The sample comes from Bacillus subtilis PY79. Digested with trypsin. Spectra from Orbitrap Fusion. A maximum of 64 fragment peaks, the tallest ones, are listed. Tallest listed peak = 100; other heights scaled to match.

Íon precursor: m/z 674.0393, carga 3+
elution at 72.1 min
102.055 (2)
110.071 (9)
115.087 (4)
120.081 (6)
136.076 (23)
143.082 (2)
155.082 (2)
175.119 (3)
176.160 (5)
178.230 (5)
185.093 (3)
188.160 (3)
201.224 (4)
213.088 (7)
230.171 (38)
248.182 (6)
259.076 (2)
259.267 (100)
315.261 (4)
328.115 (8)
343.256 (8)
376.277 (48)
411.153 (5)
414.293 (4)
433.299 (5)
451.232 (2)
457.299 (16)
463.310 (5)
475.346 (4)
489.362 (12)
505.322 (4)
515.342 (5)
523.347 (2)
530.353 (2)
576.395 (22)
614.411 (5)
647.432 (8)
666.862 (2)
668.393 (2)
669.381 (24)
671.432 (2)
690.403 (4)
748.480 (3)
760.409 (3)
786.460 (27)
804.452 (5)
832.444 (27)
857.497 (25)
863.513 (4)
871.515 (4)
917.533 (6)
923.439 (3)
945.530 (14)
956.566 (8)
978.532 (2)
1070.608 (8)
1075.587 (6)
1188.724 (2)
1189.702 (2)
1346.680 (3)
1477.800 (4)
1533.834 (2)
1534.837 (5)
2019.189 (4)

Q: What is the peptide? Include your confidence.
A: [TMT6plex]-INPN[Deamidated]YLPDDTASIK[TMT6plex] (confidence 0.98)

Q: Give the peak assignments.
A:
136.076: immonium Y
230.171: cleaved tag
315.261: a_1
328.115: PDD internal
343.256: b_1
376.277: y_1
457.299: b_2
489.362: y_2
576.395: y_3
647.432: y_4
669.381: b_4
748.480: y_5
804.452: a_5
832.444: b_5
863.513: y_6
917.533: a_6
945.530: b_6
978.532: y_7
1075.587: y_8

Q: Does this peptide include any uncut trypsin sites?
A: Count: 0.

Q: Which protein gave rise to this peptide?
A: Probable hydrolase YhcX (yhcX, P54608), residues 189 to 202.